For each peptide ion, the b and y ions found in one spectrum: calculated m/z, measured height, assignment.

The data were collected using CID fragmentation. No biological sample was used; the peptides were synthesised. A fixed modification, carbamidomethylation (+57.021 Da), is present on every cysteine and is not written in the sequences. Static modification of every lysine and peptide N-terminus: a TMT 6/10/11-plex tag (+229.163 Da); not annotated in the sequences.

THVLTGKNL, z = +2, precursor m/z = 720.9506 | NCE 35
330.716 1 y4++
331.218 22 b1
468.277 41 b2
555.845 13 y8++
567.345 56 b3
598.382 44 b7++
603.403 9 y3
655.403 92 b8++
660.424 44 y4
680.429 35 b4
761.472 56 y5
781.477 15 b5
838.498 4 b6
874.556 100 y6
973.624 42 y7
1110.683 43 y8

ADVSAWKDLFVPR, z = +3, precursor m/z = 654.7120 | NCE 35
272.172 8 y2
301.207 4 b1
371.240 2 y3
416.234 29 b2
515.303 5 b3
518.309 4 y4
552.342 5 y7++
602.335 9 b4
608.858 18 b7++
631.393 71 y5
666.372 100 b8++
673.372 7 b5
680.901 2 y9++
722.914 25 b9++
724.417 8 y10++
746.420 6 y6
773.951 57 y11++
796.448 50 b10++
831.464 18 y12++
845.982 42 b11++
859.451 2 b6
894.508 10 b12++
1103.677 2 y7

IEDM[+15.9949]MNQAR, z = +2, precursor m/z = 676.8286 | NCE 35
246.156 2 y2
343.254 9 b1
374.215 3 y3
472.297 16 b2
488.258 5 y4
505.705 2 y8++
587.324 100 b3
619.298 7 y5
734.359 7 b4
766.333 49 y6
865.400 5 b5
881.360 9 y7
979.443 3 b6
1010.403 10 y8
1107.501 3 b7
1178.538 7 b8

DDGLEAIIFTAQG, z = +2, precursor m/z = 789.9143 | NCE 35
345.197 33 b1
376.183 12 y4
523.251 42 y5
630.330 12 b4
636.335 50 y6
749.419 17 y7
759.372 25 b5
820.456 8 y8
830.409 17 b6
943.493 96 b7
1056.578 100 b8
1062.583 4 y10
1203.646 54 b9
1234.631 12 y12
1304.694 12 b10
1375.731 33 b11

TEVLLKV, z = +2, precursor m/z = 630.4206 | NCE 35
331.218 8 b1
460.260 29 b2
465.315 2 y6++
475.344 20 y2
559.329 23 b3
571.881 100 b6++
588.428 21 y3
672.413 24 b4
701.512 24 y4
785.497 16 b5
800.581 26 y5
929.623 13 y6

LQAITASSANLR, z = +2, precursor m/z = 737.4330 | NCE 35
288.203 2 y2
324.177 2 y6++
343.254 64 b1
359.696 1 y7++
402.246 3 y3
471.313 55 b2
473.283 26 y4
502.280 3 y10++
542.350 70 b3
560.315 22 y5
566.309 13 y11++
647.347 34 y6
655.434 81 b4
718.384 33 y7
756.482 24 b5
819.432 91 y8
827.519 20 b6
914.551 26 b7
932.516 56 y9
1001.583 17 b8
1003.553 62 y10
1072.620 9 b9
1131.612 100 y11
1186.663 13 b10
1299.747 21 b11

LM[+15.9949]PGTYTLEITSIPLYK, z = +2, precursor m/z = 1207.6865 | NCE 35
376.276 7 y1
490.290 7 b2
539.339 9 y2
644.364 3 b4
745.412 2 b5
749.476 100 y4
862.560 7 y5
908.475 3 b6
949.592 10 y6
963.045 2 y15++
1009.523 3 b7
1050.640 17 y7
1122.607 5 b8
1163.724 16 y8
1251.649 9 b9
1292.766 9 y9
1364.733 10 b10
1405.850 5 y10
1465.781 7 b11
1506.898 9 y11
1552.813 7 b12
1665.897 14 b13
1669.961 3 y12
1771.009 2 y13
1876.034 2 b15
1925.083 12 y15